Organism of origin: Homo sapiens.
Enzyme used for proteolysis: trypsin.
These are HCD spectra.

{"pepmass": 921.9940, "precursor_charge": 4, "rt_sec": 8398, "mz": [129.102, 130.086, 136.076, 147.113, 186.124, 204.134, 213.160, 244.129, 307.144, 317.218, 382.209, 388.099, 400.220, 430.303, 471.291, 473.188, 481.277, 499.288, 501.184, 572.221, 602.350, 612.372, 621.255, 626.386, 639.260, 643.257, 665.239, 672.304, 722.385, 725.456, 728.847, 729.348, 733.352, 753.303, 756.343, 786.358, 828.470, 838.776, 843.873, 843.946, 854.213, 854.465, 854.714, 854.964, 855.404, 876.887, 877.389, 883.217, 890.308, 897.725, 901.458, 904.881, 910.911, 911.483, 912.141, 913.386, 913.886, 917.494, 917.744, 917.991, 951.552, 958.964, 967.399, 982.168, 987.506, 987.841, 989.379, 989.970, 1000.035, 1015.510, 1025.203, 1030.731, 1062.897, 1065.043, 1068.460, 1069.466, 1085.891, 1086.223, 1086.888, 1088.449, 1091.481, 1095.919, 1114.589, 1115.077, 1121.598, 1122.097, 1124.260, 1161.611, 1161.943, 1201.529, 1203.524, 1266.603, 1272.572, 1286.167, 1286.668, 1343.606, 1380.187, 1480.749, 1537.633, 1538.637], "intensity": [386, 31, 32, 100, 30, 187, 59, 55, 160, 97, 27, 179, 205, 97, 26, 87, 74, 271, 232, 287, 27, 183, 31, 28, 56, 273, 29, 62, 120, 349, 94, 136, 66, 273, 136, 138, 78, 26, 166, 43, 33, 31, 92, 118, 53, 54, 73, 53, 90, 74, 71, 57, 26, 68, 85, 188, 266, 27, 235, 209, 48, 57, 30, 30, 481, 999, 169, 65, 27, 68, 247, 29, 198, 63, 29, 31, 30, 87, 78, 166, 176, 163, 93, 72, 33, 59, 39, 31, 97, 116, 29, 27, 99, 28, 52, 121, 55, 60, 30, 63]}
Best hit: VGDKVLLPEYGGTKVVLDDKDYFLFRDGDILGK
Reliability: confident, 99%
Modified residues: none | Formula: C170H266N40O51 | Monoisotopic mass: 3683.9451 Da | Mass error: +0.5 ppm | Bond coverage: 20 of 32 | From protein: 10 kDa heat shock protein, mitochondrial (HSPE1, P61604) | Measured neutral mass: 3683.947 Da | Order not shown by the fragments: V1-D3, P8-E9, G12-K14, K20-D21, Y22-D27, G28-D29
What each peak is: 147.113 is y1 | 204.134 is y2 | 317.218 is y3 | 430.303 is y4 | 602.350 is y6 | 722.385 is y12 2+ | 843.946 is y14 2+ | 901.458 is y15 2+ | 958.964 is y16 2+ | 1015.510 is y17 2+ | 1065.043 is y18 2+ | 1114.589 is y19 2+ | 838.776 is y22 3+ | 1286.167 is y23 2+ | 912.141 is y24 3+ | 1480.749 is y26 2+ | 987.506 is y26 3+ | 1025.203 is y27 3+ | 1062.897 is y28 3+ | 1095.919 is y29 3+ | 854.213 is y30 4+ | 400.220 is b4 | 499.288 is b5 | 612.372 is b6 | 725.456 is b7 | 951.552 is b9 | 828.470 is b16 2+ | 1000.035 is b19 2+ | 1121.598 is b21 2+ | 1085.891 is b29 3+ | 130.086 is y1-NH3 | 186.124 is y2-H2O | 382.209 is b4-H2O | 481.277 is b5-H2O | 129.102 is a2 | 244.129 is a3 | 471.291 is a5 | 917.494 is precursor-H2O 4+ | 917.744 is precursor-NH3 4+ | 136.076 is imm Y | 854.465 is y30 4+ isotope | 854.714 is y30 4+ 2nd isotope | 854.964 is y30 4+ 3rd isotope | 917.991 is precursor-NH3 4+ isotope | 987.841 is y26 3+ isotope | 1086.223 is b29 3+ isotope | 1122.097 is b21 2+ isotope | 1286.668 is y23 2+ isotope